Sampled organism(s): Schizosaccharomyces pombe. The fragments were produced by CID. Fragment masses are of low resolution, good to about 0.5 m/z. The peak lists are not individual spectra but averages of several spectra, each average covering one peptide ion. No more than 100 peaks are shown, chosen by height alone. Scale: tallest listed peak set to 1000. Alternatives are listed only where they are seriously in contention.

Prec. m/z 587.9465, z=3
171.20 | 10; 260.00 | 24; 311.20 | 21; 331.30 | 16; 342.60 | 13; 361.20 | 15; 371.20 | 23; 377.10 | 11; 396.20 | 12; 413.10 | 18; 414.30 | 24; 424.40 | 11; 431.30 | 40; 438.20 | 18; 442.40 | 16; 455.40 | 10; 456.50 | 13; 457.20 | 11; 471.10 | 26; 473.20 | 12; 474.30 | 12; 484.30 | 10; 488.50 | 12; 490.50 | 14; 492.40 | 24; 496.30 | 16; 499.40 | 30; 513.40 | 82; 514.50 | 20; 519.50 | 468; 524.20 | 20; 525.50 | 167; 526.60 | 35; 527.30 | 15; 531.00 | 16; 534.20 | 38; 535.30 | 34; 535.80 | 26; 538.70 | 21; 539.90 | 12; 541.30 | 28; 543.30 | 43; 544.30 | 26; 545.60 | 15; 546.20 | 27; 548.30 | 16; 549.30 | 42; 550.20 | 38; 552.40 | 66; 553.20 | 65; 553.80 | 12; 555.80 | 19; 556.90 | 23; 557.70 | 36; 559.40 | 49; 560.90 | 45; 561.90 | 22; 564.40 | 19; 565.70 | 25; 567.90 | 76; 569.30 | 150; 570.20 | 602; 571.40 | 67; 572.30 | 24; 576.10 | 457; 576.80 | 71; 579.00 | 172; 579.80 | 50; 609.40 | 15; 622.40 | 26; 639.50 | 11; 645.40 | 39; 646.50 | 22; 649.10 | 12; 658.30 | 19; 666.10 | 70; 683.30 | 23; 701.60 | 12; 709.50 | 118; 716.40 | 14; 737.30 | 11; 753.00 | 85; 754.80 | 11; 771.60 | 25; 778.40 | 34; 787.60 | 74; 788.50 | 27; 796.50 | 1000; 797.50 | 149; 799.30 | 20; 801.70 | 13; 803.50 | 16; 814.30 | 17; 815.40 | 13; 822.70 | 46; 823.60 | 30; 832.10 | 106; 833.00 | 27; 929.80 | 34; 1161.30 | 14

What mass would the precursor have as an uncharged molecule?
Using (m/z − 1.00728) × 3, the mass is 1760.818 Da.

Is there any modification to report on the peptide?
Modifications to report: none.

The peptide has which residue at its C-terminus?
It is lysine (K).

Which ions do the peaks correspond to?
431.30 y4; 519.50 b6; 525.50 y16-H2O^3; 546.20 y5; 557.70 y11^2; 559.40 b12^2; 622.40 y12^2; 645.40 y6; 646.50 y6+i; 709.50 y14^2; 753.00 y15^2; 796.50 y16^2; 832.10 y17^2

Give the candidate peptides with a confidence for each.
VASSSSESSHSAVDGLNK
Match confidence: 99%

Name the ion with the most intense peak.
At m/z 796.50: y16^2, corresponding to the last 16 residues (SSSSESSHSAVDGLNK), charge 2+.

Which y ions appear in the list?
y4, y5, y6, y11, y12, y14, y15, y16 and y17.

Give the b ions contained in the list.
b6 and b12.

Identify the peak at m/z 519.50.
The identity of the m/z 519.50 peak is b6: the first 6 residues (VASSSS), charge 1+.